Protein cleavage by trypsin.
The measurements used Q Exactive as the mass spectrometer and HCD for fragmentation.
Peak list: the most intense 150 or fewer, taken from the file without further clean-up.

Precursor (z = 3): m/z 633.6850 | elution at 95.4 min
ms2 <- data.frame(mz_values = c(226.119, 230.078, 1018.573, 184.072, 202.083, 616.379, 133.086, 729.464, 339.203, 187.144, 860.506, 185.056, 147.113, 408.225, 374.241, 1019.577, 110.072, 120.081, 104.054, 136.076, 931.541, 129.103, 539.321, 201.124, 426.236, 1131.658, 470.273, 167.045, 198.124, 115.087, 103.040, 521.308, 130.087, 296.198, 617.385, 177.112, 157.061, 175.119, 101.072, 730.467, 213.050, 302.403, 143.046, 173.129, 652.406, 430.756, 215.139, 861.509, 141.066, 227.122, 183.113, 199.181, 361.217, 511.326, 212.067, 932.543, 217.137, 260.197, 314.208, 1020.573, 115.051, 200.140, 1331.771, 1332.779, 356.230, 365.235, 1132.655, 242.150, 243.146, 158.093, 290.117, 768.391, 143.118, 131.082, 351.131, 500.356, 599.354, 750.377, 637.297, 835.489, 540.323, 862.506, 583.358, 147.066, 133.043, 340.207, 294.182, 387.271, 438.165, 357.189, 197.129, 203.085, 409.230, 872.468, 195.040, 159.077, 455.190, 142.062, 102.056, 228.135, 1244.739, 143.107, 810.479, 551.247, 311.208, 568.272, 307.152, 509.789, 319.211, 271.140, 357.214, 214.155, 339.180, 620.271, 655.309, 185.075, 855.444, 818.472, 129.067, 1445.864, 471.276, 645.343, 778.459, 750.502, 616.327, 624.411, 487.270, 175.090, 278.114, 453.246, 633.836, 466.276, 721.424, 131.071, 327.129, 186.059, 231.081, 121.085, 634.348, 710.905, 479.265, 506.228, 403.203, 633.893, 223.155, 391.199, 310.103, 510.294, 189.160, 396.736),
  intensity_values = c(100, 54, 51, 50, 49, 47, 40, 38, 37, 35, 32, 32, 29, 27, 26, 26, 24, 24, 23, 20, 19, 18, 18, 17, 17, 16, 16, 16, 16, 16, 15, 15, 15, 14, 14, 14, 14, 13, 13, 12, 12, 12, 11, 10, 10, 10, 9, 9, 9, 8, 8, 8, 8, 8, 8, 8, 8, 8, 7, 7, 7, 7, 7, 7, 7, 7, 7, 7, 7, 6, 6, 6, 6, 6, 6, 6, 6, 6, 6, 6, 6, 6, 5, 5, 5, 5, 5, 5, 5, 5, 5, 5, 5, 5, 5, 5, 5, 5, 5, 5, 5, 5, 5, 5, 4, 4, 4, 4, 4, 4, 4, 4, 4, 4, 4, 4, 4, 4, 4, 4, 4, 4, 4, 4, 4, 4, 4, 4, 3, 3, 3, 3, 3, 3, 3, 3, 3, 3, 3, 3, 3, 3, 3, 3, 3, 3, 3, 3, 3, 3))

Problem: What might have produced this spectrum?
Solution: NDPQLSLISAMIK(gg)NLK [secure, 99%]

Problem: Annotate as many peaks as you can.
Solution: 230.08 (b2+), 1018.57 (y8+), 202.08 (a2+), 616.38 (y4+), 729.46 (y5+), 339.20 (PQL internal), 860.51 (y6+), 147.11 (y1+), 374.24 (y3+), 1019.58 (y8+ isotope), 104.05 (M immonium), 931.54 (y7+), 129.10 (y1-H2O+), 539.32 (PQLSL internal), 426.24 (PQLS internal), 1131.66 (y9+), 470.27 (IK(gg)N internal), 130.09 (y1-NH3+), 296.20 (LSL-H2O internal), 617.39 (y4+ isotope), 101.07 (Q immonium), 730.47 (y5+ isotope), 213.05 (b2-NH3+), 652.41 (PQLSLI internal), 430.76 (y6++), 861.51 (y6+ isotope), 212.07 (b2-H2O+), 932.54 (y7+ isotope), 260.20 (y2+), 314.21 (LSL internal), 1020.57 (y8+ 2nd isotope), 1331.77 (y11+), 1332.78 (y11+ isotope), 356.23 (y3-H2O+), 365.24 (y5++), 1132.66 (y9+ isotope), 290.12 (SAM internal), 768.39 (b7+), 599.35 (y4-NH3+), 750.38 (b7-H2O+), 637.30 (b6-H2O+), 835.49 (y14++), 540.32 (PQLSL internal isotope), 862.51 (y6+ 2nd isotope), 583.36 (IK(gg)NL internal), 340.21 (PQL internal isotope), 438.17 (b4-NH3+), 203.09 (a2+ isotope), 455.19 (b4+), 1244.74 (y10+), 551.25 (b5-NH3+), 568.27 (b5+), 509.79 (y8++), 357.21 (y3-NH3+), 655.31 (b6+), 471.28 (IK(gg)N internal isotope), 487.27 (MIK(gg) internal), 466.28 (y7++), 327.13 (b3+), 231.08 (b2+ isotope), 403.20 (ISAM internal), 310.10 (b3-NH3+), 510.29 (y8++ isotope)